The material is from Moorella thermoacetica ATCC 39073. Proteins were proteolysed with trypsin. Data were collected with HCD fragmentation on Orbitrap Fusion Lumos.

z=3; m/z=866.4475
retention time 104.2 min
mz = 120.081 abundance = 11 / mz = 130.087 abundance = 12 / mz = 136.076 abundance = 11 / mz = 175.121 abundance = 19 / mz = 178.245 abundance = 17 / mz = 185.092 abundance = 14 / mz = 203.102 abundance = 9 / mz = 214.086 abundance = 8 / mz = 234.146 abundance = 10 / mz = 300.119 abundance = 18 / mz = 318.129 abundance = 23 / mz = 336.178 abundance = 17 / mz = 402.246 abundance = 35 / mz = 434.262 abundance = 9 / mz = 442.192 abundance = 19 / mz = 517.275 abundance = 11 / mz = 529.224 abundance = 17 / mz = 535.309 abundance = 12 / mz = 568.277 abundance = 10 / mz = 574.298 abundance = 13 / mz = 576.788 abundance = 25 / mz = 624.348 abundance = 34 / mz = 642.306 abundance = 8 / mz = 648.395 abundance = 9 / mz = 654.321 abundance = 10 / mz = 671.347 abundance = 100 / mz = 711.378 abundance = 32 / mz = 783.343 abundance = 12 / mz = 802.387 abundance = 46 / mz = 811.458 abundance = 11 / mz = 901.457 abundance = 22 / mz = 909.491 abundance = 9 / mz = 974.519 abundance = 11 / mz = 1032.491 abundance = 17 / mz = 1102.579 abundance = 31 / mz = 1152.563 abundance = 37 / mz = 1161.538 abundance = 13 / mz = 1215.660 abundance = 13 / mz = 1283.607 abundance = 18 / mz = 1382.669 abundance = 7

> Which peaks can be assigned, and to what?
1152.563 (b11), 624.348 (b6), 711.378 (b7), 1102.579 (y10), 576.788 (b11++), 442.192 (int. PTQD), 1283.607 (b12), 185.092 (int. SP), 1215.660 (y11), 535.309 (y5), 130.087 (y1-NH3), 136.076 (Imm-Y), 811.458 (y7), 974.519 (y8), 234.146 (y2), 568.277 (b11-NH3++), 203.102 (int. TT), 648.395 (y6), 434.262 (y4), 642.306 (b12++), 1382.669 (b13)

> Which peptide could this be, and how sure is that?
DGRPVVSPTQDMVLGAYYLTTVSK
Confidence: 99%

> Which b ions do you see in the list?
b6, b7, b11, b12 and b13.